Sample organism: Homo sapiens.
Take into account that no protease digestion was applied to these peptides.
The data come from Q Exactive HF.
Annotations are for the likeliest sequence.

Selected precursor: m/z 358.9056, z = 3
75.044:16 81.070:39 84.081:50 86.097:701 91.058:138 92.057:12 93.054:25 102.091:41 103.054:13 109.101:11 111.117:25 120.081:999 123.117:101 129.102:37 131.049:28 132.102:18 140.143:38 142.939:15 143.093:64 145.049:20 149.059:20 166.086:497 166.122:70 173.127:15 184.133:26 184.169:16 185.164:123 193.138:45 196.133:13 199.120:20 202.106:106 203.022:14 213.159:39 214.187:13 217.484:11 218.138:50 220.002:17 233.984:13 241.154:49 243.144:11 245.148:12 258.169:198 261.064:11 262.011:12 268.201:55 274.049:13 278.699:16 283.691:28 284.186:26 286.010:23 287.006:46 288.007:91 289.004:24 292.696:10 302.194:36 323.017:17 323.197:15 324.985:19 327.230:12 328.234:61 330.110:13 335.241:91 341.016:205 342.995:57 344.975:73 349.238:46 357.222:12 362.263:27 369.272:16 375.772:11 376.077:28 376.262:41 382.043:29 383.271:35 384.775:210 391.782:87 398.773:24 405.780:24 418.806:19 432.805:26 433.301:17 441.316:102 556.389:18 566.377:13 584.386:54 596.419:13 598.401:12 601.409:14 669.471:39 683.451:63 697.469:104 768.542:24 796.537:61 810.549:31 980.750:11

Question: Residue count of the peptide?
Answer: Length: 9 residues.

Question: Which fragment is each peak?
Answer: {"84.081": "immonium K-NH3", "86.097": "immonium L/I", "120.081": "immonium F", "166.086": "y_1", "173.127": "a_2", "185.164": "int. VL-CO", "213.159": "int. VL", "283.691": "b_5-H2O++", "284.186": "b_5-NH3++", "292.696": "b_5++", "349.238": "b_6++", "357.222": "b_3", "398.773": "b_7++", "556.389": "a_5", "566.377": "b_5-H2O", "584.386": "b_5", "669.471": "a_6", "697.469": "b_6", "768.542": "a_7", "796.537": "b_7"}

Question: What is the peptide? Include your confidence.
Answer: LSRKVLVLF
Match confidence: 98%

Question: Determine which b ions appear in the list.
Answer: b3, b5, b6 and b7.